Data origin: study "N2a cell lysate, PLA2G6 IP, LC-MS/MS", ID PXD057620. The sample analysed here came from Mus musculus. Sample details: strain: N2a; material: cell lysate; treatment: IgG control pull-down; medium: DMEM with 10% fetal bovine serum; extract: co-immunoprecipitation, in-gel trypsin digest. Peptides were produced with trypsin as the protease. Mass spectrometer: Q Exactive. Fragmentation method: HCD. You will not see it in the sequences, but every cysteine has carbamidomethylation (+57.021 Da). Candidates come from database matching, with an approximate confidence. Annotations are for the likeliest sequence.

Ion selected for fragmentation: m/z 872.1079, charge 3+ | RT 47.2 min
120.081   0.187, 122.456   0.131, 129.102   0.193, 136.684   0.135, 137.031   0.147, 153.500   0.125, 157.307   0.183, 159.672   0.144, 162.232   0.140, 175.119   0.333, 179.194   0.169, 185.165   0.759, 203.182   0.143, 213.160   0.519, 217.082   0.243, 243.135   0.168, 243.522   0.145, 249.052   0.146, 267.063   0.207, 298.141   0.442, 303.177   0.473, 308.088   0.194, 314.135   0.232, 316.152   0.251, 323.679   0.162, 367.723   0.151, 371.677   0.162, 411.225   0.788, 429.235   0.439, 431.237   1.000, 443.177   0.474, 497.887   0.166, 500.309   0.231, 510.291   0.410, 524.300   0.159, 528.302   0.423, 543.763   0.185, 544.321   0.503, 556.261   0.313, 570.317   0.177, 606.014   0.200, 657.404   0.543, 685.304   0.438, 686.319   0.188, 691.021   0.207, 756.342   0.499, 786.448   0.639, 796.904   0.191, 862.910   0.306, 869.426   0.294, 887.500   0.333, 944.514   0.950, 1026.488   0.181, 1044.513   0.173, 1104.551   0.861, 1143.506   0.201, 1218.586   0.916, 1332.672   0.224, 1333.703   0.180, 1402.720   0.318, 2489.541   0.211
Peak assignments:
175.119	y1
303.177	y2
431.237	y3
544.321	y4
657.404	y5
786.448	y6
887.500	y7
944.514	y8
1104.551	y9
1218.586	y10
1402.720	y12
213.160	b2
429.235	b4
528.302	b5
411.225	b4-18
510.291	b5-18
185.165	a2
500.309	a5
217.082	int(DT)
243.135	int(EL)
298.141	int(VDT-18)
314.135	int(PTD)
316.152	int(VDT)
443.177	int(PTDE)
556.261	int(PTDEL)
685.304	int(PTDELE)
Peptide call: LVDTVPTDELEALNCGTELLQQR (99%)
Molecular formula: C110H184N30O41S
Precursor mass error: +2.4 ppm
Explained intensity: 66%
Protein: RecQ-like DNA helicase BLM (Blm, O88700)
Position in protein: 387-409
Protein's organism: Mus musculus
Order taken from the database: L1-V2, D3-T4, P6-E11, A12-L13